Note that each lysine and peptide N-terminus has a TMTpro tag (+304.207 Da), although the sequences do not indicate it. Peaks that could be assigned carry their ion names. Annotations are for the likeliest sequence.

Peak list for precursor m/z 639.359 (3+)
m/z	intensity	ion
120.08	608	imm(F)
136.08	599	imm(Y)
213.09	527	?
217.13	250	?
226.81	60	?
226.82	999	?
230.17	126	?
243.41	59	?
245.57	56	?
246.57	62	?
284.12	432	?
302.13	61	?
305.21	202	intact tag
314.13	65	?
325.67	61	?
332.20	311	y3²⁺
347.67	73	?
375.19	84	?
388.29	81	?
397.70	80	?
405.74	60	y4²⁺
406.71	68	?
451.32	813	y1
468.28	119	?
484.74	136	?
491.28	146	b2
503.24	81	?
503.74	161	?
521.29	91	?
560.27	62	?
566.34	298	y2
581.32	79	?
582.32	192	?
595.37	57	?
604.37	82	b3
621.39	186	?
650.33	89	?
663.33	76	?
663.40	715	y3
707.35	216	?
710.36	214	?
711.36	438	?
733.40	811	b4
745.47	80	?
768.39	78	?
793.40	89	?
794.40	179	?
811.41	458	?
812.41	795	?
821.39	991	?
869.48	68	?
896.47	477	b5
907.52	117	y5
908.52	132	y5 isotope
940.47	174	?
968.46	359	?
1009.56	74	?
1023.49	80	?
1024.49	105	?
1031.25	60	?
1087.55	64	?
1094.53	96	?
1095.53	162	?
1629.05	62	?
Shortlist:
1) GQ[Deamidated]IEYIPFPDK | secure
PTMs: deamidation on Q2; Chemical formula: C78[13C]14H140N14[15N]4O25; Monoisotopic mass: 1915.0588 Da; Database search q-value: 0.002; Residues whose order the peaks leave open: G1-Q2

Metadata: Cleavage enzyme: trypsin. Run on Orbitrap Fusion Lumos.